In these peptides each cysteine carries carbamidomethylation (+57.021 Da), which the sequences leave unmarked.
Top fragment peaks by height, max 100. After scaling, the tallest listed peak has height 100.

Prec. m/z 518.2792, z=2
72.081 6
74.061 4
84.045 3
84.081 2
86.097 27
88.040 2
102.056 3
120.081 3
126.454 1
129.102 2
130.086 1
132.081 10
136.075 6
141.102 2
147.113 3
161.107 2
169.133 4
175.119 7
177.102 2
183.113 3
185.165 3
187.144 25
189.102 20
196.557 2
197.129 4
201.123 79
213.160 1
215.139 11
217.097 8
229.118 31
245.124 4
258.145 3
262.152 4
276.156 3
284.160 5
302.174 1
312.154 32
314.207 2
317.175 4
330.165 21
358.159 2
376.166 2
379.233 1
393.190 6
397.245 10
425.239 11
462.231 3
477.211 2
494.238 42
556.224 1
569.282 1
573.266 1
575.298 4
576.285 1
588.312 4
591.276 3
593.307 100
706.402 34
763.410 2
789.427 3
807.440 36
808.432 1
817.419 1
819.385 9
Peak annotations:
m/z 175.119: y(1)
m/z 262.152: y(2)
m/z 393.190: y(3)
m/z 494.238: y(4)
m/z 593.307: y(5)
m/z 807.440: y(7)
m/z 229.118: b(2)
m/z 330.165: b(3)
m/z 245.124: y(2)-NH3
m/z 376.166: y(3)-NH3
m/z 477.211: y(4)-NH3
m/z 575.298: y(5)-H2O
m/z 576.285: y(5)-NH3
m/z 789.427: y(7)-H2O
m/z 312.154: b(3)-H2O
m/z 425.239: b(4)-H2O
m/z 88.040: a(1)
m/z 201.123: a(2)
m/z 302.174: a(3)
m/z 185.165: internal IV-CO
m/z 187.144: internal LT-CO
m/z 197.129: internal LT-H2O
m/z 213.160: internal IV
m/z 215.139: internal LT
m/z 314.207: internal TIV
m/z 72.081: immonium V
m/z 74.061: immonium T
m/z 86.097: immonium L/I
Peptide call: DLTIVTMSR (99%)
Molecular formula: C43H78N12O15S; Calculated mass: 1034.5430 Da; Mass error: +0.8 ppm; Bond coverage: 7 of 8; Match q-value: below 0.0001; Precursor neutral mass: 1034.544 Da

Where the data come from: organism=Sordaria macrospora. Conditions of this sample: strain: R19027 (wild type); genotype: wild type; genome: PRJNA391581; material: mycelium; time: 7 days; medium: BMM liquid medium; method: trypsin digestion, pH 8. Proteins were proteolysed with trypsin.